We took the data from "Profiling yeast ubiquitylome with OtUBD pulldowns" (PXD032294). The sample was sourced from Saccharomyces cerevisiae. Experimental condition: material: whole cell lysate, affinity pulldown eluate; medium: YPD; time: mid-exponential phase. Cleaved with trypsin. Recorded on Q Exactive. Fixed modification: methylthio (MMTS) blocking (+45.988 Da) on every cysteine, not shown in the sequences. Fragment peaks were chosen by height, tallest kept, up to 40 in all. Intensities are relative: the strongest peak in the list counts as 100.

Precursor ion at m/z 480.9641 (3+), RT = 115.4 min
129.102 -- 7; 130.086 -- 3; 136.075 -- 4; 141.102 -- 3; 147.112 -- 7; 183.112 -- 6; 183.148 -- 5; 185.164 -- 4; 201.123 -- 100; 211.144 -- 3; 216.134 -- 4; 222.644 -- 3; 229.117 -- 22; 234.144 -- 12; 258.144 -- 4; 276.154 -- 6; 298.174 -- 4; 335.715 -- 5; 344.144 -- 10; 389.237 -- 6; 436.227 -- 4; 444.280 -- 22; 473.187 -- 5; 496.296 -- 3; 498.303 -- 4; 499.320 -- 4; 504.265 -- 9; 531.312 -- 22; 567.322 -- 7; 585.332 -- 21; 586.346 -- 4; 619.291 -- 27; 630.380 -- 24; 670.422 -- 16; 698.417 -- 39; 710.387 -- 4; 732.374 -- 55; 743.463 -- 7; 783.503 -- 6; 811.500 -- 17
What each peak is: 698.417 b6+; 630.380 y6+; 444.280 y4+; 531.312 y5+; 585.332 b5+; 811.500 b7+; 670.422 a6+; 234.144 y2+; 567.322 b5-H2O+; 147.112 y1+; 743.463 y7+; 129.102 y1-H2O+; 783.503 a7+; 298.174 int(SPI); 586.346 y11++; 498.303 b4+; 216.134 y2-H2O+; 130.086 y1-NH3+; 222.644 y4++
Shortlist:
1) IRVESLLVSPISK	99%
Formula: C65H117N17O19
Calculated mass: 1439.8712 Da
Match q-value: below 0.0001
Source protein: Pre-mRNA-splicing factor ATP-dependent RNA helicase PRP43 (PRP43, P53131)
Species: Saccharomyces cerevisiae
Measured neutral mass: 1439.870 Da
Residues whose order the peaks leave open: I1-R2, V3-E4, P10-I11
Another precursor seems to contribute: DLLDDLEK/2 at m/z 480.75, with 229.117 b2+; 276.154 y2+; 389.237 y3+; 504.265 y4+; 619.291 y5+; 732.374 y6+